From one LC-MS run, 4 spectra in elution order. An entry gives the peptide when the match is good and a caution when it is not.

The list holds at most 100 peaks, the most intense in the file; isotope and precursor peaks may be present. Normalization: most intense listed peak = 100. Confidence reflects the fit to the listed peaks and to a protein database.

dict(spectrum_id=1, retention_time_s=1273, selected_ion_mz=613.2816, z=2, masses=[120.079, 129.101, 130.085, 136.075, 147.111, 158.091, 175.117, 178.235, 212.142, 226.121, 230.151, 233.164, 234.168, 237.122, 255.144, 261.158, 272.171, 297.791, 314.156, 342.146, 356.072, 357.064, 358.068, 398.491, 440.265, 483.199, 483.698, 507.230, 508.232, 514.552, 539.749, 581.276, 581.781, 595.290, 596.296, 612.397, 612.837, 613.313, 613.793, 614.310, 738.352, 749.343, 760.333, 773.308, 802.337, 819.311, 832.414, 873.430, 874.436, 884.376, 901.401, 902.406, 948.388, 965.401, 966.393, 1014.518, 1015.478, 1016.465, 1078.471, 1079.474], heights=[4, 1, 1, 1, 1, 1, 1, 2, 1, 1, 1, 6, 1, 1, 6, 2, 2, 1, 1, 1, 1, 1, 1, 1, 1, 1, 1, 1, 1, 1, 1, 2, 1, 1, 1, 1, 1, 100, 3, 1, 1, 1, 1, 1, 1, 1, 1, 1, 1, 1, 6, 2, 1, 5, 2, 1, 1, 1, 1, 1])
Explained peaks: imm. F at 120.079, y1-18 at 129.101, y1-17 at 130.085, imm. Y at 136.075, y1 at 147.111, a2 at 233.164, a2+i at 234.168, b2 at 261.158, y8(2+) at 483.199, y8(2+)+i at 483.698, y9(2+) at 539.749, prec-64(2+) at 581.276, prec-64(2+)+i at 581.781, y7 at 802.337, y8-64 at 901.401, y8-64+i at 902.406, y8-17 at 948.388, b8 at 965.401, y9 at 1078.471, y9+i at 1079.474
Proposed sequence: FLYSM[Oxidation]EGVNK with a sodium ion in place of a proton (+21.982 Da); the site is not settled (confidence 90%)

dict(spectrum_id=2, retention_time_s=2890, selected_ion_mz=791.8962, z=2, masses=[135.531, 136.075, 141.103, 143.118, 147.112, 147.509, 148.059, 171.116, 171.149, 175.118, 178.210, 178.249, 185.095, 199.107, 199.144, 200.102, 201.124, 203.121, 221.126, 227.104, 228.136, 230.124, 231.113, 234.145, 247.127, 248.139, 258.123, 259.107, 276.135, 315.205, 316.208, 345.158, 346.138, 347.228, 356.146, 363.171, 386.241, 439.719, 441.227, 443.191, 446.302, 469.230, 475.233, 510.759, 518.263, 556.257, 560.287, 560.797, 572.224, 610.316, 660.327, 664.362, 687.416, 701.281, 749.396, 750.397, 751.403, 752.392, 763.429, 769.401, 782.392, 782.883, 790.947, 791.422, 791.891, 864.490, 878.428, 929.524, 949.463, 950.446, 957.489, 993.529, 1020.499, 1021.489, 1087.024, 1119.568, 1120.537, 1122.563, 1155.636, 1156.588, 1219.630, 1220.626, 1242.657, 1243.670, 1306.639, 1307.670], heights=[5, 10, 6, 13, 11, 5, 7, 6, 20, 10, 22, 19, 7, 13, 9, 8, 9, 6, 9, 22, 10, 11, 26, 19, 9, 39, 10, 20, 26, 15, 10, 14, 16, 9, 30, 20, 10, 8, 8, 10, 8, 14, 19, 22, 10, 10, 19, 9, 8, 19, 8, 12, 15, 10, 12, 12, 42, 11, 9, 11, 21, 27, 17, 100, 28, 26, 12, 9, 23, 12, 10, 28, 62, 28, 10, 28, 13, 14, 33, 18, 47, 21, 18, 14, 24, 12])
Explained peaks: y1 at 147.112, y2 at 234.145, a2 at 248.139, b2-18 at 258.123, b2-17 at 259.107, b2 at 276.135, b3-18 at 345.158, b3-17 at 346.138, y3 at 347.228, int PEE at 356.146, b3 at 363.171, b4-17 at 443.191, y4 at 446.302, int PEEI at 469.230, b5-17 at 572.224, y11(2+) at 610.316, y6 at 664.362, b6-17 at 701.281, y7 at 751.403, prec-18(2+) at 782.392, prec-17(2+) at 782.883, y8 at 864.490, y9-64 at 929.524, y9 at 993.529, y10 at 1122.563, y11 at 1219.630, y11+i at 1220.626, y12-64 at 1242.657, y12-64+i at 1243.670, y12 at 1306.639
Proposed sequence: QFSPEEISAM[Oxidation]VLSK selected as M+1 (confidence 99%)
Chemical formula: C69H112N16O24S

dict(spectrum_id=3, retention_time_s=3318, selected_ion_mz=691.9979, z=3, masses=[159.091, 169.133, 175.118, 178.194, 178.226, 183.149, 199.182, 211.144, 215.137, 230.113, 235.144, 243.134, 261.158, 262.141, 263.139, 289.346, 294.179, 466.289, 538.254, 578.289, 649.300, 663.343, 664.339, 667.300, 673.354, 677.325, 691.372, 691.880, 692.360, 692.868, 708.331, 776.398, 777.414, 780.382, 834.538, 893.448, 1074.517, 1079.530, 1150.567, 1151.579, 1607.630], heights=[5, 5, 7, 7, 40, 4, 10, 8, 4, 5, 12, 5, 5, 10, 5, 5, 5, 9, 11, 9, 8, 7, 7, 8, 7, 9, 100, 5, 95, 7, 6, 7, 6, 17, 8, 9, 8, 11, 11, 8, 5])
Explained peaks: a2 at 235.144, y2 at 262.141, b2 at 263.139, y4 at 538.254, y11(2+) at 649.300, y5 at 667.300, b6 at 677.325, b7 at 776.398, y6 at 780.382, y7 at 893.448, y9 at 1079.530, y10 at 1150.567, y10+i at 1151.579
Proposed sequence: VYGLDEVM[Oxidation]AGELLEFEDK selected as M+1 (confidence 99%)
Chemical formula: C92H141N19O33S

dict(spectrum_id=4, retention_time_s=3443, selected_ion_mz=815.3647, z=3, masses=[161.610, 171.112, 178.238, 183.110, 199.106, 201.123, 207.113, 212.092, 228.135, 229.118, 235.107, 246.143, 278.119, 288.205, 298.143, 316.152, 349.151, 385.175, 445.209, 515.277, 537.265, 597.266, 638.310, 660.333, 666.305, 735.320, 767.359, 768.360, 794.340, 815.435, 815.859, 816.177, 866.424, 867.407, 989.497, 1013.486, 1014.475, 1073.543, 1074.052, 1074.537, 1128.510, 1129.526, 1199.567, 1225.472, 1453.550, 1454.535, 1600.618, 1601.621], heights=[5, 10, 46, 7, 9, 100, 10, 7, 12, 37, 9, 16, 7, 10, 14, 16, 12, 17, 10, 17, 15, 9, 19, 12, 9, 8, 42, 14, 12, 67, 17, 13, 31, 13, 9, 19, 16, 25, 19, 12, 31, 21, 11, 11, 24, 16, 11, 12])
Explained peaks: int TP-28 at 171.112, int TP at 199.106, a2 at 201.123, int SF-28 at 207.113, y2-18 at 228.135, b2 at 229.118, int SF at 235.107, y2 at 246.143, b3-18 at 298.143, b3 at 316.152, int SFN at 349.151, b4-18 at 445.209, y5 at 515.277, y7 at 767.359, y7+i at 768.360, y8 at 866.424, y9 at 1013.486, y10 at 1128.510, y11 at 1199.567
Proposed sequence: DISFNYTSTDTADFVETPTANI plus a sodium ion in place of a proton (+21.982 Da), site not determined (confidence 40%)

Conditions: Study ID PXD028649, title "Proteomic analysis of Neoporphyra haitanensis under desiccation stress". Biological source: Pyropia haitanensis. The sample: material: thalli; treatment: desiccation to 5% relative water content. Cleaved with trypsin. The fragmentation method was HCD, and the measurements were made on Orbitrap Fusion Lumos.